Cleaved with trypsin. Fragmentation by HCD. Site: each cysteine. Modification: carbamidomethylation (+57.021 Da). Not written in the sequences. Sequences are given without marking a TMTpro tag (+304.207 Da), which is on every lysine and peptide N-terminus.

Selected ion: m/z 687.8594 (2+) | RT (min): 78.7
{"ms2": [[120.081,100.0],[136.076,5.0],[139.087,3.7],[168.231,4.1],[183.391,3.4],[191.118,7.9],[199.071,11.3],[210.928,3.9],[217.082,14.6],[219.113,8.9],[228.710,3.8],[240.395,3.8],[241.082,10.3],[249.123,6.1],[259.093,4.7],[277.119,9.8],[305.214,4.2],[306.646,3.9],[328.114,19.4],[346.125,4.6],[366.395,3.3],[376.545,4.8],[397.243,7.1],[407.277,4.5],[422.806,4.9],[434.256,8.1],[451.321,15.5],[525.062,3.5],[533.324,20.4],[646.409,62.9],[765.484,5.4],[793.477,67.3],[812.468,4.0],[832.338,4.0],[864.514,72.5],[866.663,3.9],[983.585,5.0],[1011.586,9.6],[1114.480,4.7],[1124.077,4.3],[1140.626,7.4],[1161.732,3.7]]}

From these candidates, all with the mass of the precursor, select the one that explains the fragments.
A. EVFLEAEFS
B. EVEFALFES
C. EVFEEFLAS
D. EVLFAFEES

D, sequence EVLFAFEES. Ion matches (b and y): 3 for A, 3 for B, 2 for C and 7 for D.

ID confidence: 0.99
Annotation: 120.08 [imm F] | 191.12 [int. FA-CO] | 217.08 [y2-H2O] | 219.11 [int. FA] | 241.08 [int. EE-H2O] | 249.12 [int. FE-CO] | 259.09 [int. EE] | 277.12 [int. FE] | 305.21 [intact tag] | 346.13 [y3-H2O] | 434.26 [b1] | 533.32 [b2] | 646.41 [b3] | 765.48 [a4] | 793.48 [b4] | 864.51 [b5] | 983.59 [a6] | 1011.59 [b6] | 1140.63 [b7]